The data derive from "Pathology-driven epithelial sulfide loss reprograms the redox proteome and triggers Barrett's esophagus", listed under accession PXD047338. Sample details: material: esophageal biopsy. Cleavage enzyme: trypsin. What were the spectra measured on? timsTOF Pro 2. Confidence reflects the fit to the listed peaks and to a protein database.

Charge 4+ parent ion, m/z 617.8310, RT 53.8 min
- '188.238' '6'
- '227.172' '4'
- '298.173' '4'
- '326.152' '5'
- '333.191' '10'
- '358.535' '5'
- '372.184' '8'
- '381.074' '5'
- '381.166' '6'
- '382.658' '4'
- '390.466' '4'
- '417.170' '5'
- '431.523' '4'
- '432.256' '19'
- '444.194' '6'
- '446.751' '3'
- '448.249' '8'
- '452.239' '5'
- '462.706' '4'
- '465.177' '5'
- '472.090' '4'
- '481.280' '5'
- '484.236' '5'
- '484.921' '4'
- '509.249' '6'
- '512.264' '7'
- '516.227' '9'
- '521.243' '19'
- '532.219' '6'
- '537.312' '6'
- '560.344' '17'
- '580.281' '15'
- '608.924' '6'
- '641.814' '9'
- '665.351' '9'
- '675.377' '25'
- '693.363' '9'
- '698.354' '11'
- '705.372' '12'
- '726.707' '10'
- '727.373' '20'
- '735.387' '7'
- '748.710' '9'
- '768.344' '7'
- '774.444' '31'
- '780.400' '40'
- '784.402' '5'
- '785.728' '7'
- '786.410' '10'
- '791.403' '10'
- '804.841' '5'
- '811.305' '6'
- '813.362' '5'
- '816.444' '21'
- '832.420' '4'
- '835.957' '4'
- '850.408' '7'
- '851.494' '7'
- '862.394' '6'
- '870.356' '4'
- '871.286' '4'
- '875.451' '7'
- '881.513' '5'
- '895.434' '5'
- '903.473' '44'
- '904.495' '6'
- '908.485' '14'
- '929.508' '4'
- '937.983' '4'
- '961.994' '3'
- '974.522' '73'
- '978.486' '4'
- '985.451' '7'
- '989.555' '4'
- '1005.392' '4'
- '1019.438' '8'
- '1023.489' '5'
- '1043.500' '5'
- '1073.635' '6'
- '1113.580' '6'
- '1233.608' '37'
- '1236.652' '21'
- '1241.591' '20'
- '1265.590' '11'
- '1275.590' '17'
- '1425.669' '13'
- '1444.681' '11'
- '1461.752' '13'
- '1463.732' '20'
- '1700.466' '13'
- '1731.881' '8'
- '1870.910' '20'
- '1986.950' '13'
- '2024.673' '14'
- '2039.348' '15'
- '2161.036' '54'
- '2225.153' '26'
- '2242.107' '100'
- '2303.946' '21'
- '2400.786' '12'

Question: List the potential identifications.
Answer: IIGAKDHASIQM[Oxidation]NVAEVDKVTGR (0.99)

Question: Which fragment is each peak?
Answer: b(2) (227.172), y(3) (333.191), y(10)+++ (358.535), int GAKD (372.184), y(4) (432.256), y(5) (560.344), y(6) (675.377), b(13)++ (698.354), y(19)+++ (705.372), y(7) (774.444), y(22)+++ (785.728), y(8) (903.473), y(9) (974.522), b(10)-NH3 (989.555), y(17) (1870.910), y(21) (2242.107)

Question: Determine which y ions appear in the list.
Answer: y3, y4, y5, y6, y7, y8, y9, y10, y17, y19, y21 and y22.

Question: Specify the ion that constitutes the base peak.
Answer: m/z 2242.107 is y(21): the last 21 residues (GAKDHASIQMNVAEVDKVTGR), charge 1+.

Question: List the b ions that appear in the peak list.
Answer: b2 and b13.

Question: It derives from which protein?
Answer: Small ribosomal subunit protein eS21 (RPS21, P63220), residues 23 to 45.